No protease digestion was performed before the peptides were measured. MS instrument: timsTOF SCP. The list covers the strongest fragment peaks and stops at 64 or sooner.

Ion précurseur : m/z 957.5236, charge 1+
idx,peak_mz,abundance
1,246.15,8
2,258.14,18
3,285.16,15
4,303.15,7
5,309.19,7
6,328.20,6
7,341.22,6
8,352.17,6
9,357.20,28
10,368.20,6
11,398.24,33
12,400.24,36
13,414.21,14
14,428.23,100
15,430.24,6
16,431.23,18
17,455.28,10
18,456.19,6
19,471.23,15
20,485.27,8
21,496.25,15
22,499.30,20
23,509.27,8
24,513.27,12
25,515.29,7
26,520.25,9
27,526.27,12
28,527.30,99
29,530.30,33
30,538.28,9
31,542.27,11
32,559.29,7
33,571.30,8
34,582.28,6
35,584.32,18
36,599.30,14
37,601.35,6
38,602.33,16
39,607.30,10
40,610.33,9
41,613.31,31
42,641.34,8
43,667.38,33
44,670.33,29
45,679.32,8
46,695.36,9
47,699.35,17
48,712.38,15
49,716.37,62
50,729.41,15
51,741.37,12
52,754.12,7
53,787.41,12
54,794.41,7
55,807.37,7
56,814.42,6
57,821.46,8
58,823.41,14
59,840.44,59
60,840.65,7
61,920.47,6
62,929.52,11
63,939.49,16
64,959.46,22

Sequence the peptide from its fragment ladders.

With a charge of 1+, the precursor at m/z 957.5236 amounts to 956.516 Da as a neutral molecule.

The y-ion series, read from the C-terminus, with a start of 19.018 (water plus a proton):
y2 246.15: +227.13 = maybe A + R, or L/I + N, or Q + V; order not shown
y4 431.23: +185.08 = maybe A + N, or G + Q; order not shown
y5 530.30: +99.07 = V
y6 716.37: +186.07 = W
y7 787.41: +71.04 = A
Final y -> MH+: 170.11 = maybe A + V, or G + L/I; order not shown

b series, read from the N-terminus, beginning at a proton (1.007):
b? 428.23: +427.22 = a gap, left open
b? 527.30: +99.07 = V
b? 584.32: +57.02 = G
b? 712.38: +128.06 = Q
b? 840.44: +128.06 = Q
Taking water and the last b ion from MH+ leaves 99.07 = V

These singly charged ions give only part of the sequence: {170.11}AWVGQQV.

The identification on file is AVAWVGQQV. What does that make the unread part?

Gap 170.11 -> AV (170.106)
Total: 956.508 Da calculated, 956.516 Da from the precursor.

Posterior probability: 99%
Ion assignments: 428.23 = b(4), 527.30 = b(5), 716.37 = y(6), 840.44 = b(8), 400.24 = a(4), 530.30 = y(5), 357.20 = internal VAW, 499.30 = a(5), 431.23 = y(4), 584.32 = b(6), 699.35 = y(6)-NH3, 939.49 = parent-H2O, 712.38 = b(7), 471.23 = internal WVGQ, 285.16 = internal VGQ, 414.21 = internal AWVG, 823.41 = b(8)-NH3, 513.27 = y(5)-NH3, 787.41 = y(7), 695.36 = b(7)-NH3, 246.15 = y(2)